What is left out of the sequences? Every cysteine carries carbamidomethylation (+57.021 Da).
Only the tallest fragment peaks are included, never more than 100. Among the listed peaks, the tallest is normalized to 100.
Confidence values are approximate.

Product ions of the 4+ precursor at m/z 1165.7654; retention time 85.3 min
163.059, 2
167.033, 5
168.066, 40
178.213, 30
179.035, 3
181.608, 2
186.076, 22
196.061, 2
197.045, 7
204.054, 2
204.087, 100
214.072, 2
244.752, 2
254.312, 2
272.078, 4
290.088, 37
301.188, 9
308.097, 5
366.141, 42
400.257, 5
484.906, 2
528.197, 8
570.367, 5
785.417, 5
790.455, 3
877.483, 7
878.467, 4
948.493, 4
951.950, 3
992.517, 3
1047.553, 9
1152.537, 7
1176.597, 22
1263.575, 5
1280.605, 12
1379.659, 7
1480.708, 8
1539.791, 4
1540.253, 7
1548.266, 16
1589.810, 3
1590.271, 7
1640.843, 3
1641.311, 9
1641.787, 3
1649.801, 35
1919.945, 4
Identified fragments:
* 301.188 = y3
* 400.257 = y4
* 570.367 = y6
* 790.455 = y8
* 877.483 = y9
* 992.517 = y10
* 1152.537 = y11
* 1280.605 = y12
* 1379.659 = y13
* 1480.708 = y14
* 1919.945 = y18
* 785.417 = b7
* 948.493 = b8
* 1047.553 = b9
* 1176.597 = b10
* 1263.575 = b22²⁺
* 951.950 = y18-NH3²⁺
* 168.066 = HexNAc-2H2O oxonium
* 186.076 = HexNAc-H2O oxonium
* 204.087 = HexNAc oxonium
* 290.088 = NeuGc-H2O oxonium
* 308.097 = NeuGc oxonium
* 366.141 = HexHexNAc oxonium
* 528.197 = Hex2HexNAc oxonium
* 1548.266 = Y0²⁺
* 1649.801 = Y1²⁺
Peptide: LSVDKNQYVEPEN[Glycan:HexNAc3Hex4NeuGc1]VTVQCDSGYGIVGPK (probable)
Mods: an N-glycan of composition HexNAc3Hex4NeuGc1 on N13 | Explained intensity: 80% | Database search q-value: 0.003 | Observed mass: 4659.032 Da | Order not fixed by the main ion series: L1-Q7, P11-V14, G21-Y22, G23-I24, G26-K28

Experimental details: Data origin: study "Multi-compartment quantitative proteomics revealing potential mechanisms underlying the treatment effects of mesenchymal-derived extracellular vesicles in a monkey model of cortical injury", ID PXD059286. Origin (species): Macaca mulatta. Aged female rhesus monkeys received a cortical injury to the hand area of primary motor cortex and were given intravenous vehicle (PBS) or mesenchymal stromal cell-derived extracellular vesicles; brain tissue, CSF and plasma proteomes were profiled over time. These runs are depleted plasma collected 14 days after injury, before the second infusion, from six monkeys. Peptides were generated by digestion with trypsin. Instrument used: Orbitrap Fusion Lumos. Fragmentation used: HCD.